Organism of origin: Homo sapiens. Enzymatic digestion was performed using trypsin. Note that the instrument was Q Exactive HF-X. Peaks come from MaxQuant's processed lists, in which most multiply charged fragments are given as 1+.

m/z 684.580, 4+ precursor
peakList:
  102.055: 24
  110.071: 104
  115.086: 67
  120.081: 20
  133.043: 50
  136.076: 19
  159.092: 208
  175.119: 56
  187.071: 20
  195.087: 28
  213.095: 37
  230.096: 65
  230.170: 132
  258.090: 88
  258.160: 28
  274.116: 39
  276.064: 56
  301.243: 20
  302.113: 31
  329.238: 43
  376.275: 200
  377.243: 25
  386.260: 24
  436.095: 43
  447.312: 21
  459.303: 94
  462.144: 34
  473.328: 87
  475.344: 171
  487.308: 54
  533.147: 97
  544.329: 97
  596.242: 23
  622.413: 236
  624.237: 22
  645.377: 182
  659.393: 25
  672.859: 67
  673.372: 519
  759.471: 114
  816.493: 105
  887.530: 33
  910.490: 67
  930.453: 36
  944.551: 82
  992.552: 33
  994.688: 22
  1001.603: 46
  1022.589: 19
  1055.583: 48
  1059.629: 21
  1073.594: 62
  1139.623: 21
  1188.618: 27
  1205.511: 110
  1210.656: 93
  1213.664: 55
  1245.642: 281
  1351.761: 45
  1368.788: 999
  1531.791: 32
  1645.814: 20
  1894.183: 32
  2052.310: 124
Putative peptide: (+229.16)-VGTGEPC(+57.02)C(+57.02)DWVGDEGAGHFVK(+229.16)
Confidence: 0.99
Mods: a TMT 6/10/11-plex tag on the N-terminus, carbamidomethylation on C7, carbamidomethylation on C8 and a TMT 6/10/11-plex tag on K21
Chemical formula: C113[13C]8H181N29[15N]2O37S2
Matched intensity: 63%
Cleavages seen: 19 of 20
Protein: 6-phosphogluconate dehydrogenase, decarboxylating (PGD, P52209)
Taxon: Homo sapiens
Measured neutral mass: 2734.291 Da
Residues the ladder does not order: P6-C7
Assignments:
ion	m/z
y1	376.275
y2	475.344
y3	622.413
y4	759.471
y5	816.493
y6	887.530
y7	944.551
y8	1073.594
y9	1188.618
y10	1245.642
y11++	672.859
y13	1645.814
b1	329.238
b2	386.260
b3	487.308
b4	544.329
b5	673.372
b7	930.453
b9	1205.511
y8-H2O	1055.583
a1	301.243
a5	645.377
internal-GE	187.071
internal-GH	195.087
internal-PC(+57.02)-CO	230.096
internal-PC(+57.02)	258.090
internal-DW-CO	274.116
internal-C(+57.02)D	276.064
internal-DW	302.113
internal-C(+57.02)C(+57.02)D	436.095
internal-C(+57.02)DW	462.144
internal-PC(+57.02)C(+57.02)D	533.147
imm E	102.055
imm H	110.071
imm F	120.081
imm C(cam)	133.043
imm W	159.092
cleaved tag	230.170